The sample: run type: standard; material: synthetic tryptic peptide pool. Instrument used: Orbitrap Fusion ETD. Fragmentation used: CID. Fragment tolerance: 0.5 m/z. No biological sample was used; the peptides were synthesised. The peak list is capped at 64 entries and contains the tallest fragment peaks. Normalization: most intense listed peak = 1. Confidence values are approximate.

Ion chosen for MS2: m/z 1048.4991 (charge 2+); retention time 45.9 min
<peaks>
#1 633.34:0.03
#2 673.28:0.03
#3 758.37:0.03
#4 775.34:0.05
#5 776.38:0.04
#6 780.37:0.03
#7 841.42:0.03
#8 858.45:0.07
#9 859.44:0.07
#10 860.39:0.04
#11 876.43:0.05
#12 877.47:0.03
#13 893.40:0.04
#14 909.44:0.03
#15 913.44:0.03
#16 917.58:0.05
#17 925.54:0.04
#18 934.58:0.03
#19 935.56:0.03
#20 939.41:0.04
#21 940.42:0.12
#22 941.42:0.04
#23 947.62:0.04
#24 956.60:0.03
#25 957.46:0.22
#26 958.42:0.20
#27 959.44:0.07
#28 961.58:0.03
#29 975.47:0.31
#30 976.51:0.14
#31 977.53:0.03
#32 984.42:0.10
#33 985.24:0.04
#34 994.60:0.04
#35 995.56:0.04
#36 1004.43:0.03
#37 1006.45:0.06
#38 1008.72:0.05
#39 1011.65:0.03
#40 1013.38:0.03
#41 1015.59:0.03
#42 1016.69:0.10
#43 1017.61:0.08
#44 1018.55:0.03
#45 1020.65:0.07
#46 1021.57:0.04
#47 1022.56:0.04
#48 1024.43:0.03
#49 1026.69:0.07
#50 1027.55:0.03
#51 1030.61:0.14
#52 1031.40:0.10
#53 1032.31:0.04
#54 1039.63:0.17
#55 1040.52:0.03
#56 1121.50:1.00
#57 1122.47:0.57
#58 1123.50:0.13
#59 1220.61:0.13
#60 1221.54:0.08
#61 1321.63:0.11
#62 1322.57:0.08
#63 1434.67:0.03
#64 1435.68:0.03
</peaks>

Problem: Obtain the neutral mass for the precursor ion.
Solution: 2094.984 Da, where the mass equals 2 times (m/z − 1.00728).

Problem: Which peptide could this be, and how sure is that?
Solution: FDVGENLTVPDEFTVEER
Match probability: 0.99

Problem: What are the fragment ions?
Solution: 1121.50 y9; 1122.47 y9 isotope; 975.47 b9; 957.46 b9-H2O; 1039.63 p-H2O++; 976.51 b9 isotope; 1220.61 y10; 1321.63 y11; 1322.57 y11 isotope; 1221.54 y10 isotope; 858.45 b8-H2O; 1006.45 y8-H2O; 775.34 b7; 876.43 b8; 877.47 b8 isotope; 909.44 y7; 1435.68 a13; 1024.43 y8; 1434.67 y12; 633.34 y5; 780.37 y6; 758.37 b7-NH3

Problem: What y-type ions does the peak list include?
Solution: y5, y6, y7, y8, y9, y10, y11 and y12.

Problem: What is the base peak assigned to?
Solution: That peak, m/z 1121.50, is y9: the last 9 residues (PDEFTVEER), charge 1+.

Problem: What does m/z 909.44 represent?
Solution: m/z 909.44: y7, the last 7 residues (EFTVEER), charge 1+.